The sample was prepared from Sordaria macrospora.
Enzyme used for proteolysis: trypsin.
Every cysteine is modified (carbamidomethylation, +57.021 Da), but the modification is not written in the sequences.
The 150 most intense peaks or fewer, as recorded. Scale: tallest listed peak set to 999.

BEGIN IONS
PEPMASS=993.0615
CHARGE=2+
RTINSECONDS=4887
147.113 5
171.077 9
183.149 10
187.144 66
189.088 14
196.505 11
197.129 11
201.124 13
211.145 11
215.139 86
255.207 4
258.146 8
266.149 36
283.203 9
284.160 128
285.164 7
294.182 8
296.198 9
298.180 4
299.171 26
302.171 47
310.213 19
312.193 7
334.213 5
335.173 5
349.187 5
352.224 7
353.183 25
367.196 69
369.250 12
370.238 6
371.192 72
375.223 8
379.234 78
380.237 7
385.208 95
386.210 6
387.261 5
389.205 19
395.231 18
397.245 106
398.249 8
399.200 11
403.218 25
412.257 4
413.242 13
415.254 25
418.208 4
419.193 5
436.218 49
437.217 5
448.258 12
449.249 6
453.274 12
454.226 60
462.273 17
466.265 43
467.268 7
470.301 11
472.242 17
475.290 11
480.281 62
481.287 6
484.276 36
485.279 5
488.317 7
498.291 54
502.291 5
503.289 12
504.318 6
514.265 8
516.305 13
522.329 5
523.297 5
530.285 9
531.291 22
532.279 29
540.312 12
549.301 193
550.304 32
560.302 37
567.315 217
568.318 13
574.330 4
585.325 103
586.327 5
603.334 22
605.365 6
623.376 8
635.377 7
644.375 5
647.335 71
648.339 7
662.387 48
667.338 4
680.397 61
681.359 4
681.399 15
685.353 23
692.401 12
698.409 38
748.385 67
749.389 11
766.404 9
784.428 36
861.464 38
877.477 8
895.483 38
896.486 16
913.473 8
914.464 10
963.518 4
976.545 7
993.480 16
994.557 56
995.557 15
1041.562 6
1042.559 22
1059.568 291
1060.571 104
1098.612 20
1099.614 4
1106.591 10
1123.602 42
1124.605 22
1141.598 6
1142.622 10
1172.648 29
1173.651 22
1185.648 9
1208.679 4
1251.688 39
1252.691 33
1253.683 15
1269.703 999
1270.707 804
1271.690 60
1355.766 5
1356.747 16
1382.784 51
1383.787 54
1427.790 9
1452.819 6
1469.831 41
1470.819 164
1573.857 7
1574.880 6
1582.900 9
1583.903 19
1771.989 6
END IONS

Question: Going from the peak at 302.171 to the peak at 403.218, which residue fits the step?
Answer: They sit 101.047 apart, and that matches threonine (T) (residue mass 101.048).

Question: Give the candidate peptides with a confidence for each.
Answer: TISTLSIPLPTLTSGQVEK (99%)

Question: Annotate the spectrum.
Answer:
  147.113 y(1)
  375.223 y(3)
  560.302 y(5)
  647.335 y(6)
  748.385 y(7)
  861.464 y(8)
  1059.568 y(10)
  530.285 y(10)++
  1172.648 y(11)
  1269.703 y(12)
  1382.784 y(13)
  1469.831 y(14)
  1582.900 y(15)
  215.139 b(2)
  302.171 b(3)
  403.218 b(4)
  516.305 b(5)
  603.334 b(6)
  258.146 y(2)-H2O
  1041.562 y(10)-H2O
  1251.688 y(12)-H2O
  877.477 y(17)-NH3++
  197.129 b(2)-H2O
  284.160 b(3)-H2O
  385.208 b(4)-H2O
  498.291 b(5)-H2O
  585.325 b(6)-H2O
  698.409 b(7)-H2O
  187.144 a(2)
  171.077 ST-H2O internal
  183.149 IP-CO internal
  189.088 ST internal
  201.124 IS internal
  211.145 IP internal
  294.182 LPT-H2O internal
  312.193 LPT internal
  389.205 STLS internal
  415.254 ISTL internal
  522.329 PLPTL internal
  623.376 PLPTLT internal
  285.164 b(3)-H2O isotope
  386.210 b(4)-H2O isotope
  586.327 b(6)-H2O isotope
  648.339 y(6) isotope
  749.389 y(7) isotope
  1060.571 y(10) isotope
  1173.651 y(11) isotope
  1252.691 y(12)-H2O isotope
  1253.683 y(12)-H2O 2nd isotope
  1270.707 y(12) isotope
  1383.787 y(13) isotope
Probably co-isolated: QAVIFAGLSPNVEAITINK, 2+, precursor 993.06. Ions: b(3) 299.171, b(4) 412.257, y(4) 475.290, y(10) 1098.612, y(11) 1185.648, y(15) 1573.857